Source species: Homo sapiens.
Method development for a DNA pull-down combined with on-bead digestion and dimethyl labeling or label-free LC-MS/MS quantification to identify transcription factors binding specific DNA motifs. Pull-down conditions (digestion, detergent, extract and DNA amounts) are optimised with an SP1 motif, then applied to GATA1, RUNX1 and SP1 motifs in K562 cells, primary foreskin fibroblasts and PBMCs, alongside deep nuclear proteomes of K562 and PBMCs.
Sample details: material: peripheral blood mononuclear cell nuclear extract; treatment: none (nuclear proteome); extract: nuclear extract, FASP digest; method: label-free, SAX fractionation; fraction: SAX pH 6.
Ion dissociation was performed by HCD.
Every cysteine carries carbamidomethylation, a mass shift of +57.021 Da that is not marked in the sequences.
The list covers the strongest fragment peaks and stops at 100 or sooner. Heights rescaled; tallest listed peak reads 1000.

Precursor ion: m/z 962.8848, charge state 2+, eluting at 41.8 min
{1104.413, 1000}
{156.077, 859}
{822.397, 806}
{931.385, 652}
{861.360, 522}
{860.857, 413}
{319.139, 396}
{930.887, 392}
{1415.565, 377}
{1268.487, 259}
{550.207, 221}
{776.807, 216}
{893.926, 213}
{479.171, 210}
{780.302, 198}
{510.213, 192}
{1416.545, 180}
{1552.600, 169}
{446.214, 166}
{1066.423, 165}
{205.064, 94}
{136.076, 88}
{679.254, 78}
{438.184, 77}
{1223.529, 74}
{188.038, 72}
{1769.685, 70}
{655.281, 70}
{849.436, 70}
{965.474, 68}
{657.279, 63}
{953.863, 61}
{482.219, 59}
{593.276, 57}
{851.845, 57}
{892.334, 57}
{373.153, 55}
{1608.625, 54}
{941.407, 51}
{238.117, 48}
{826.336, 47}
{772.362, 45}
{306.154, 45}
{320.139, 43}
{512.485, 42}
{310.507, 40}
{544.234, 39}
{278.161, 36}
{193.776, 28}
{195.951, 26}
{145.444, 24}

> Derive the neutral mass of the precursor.
1923.755 Da, where the mass equals 2 times (m/z − 1.00728).

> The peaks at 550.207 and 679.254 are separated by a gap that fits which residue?
The distance between the peaks is 129.047, which fits the residue mass of glutamate (E), 129.043.

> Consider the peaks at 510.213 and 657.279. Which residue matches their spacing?
The observed gap, 147.066, agrees with the residue mass of phenylalanine (F), 147.068.

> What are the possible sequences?
GM(+15.99)PAHFSDSAQTEACYH (firm)

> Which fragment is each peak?
imm Y (136.076), y1 (156.077), b2 (205.064), b3-CH4SO (238.117), internal-PAH (306.154), y2 (319.139), b4 (373.153), b5-CH4SO (446.214), y3 (479.171), a5 (482.219), b5 (510.213), y4 (550.207), internal-PAHFSD (655.281), b6 (657.279), y5 (679.254), y13²⁺ (776.807), y6 (780.302), y15-H2O²⁺ (851.845), y15²⁺ (860.857), y15²⁺ 13C (861.360), prec-CH4SO²⁺ (930.887), prec-CH4SO²⁺ 13C (931.385), y9 (1066.423), y11 (1268.487), y12 (1415.565), y13 (1552.600), b16 (1769.685)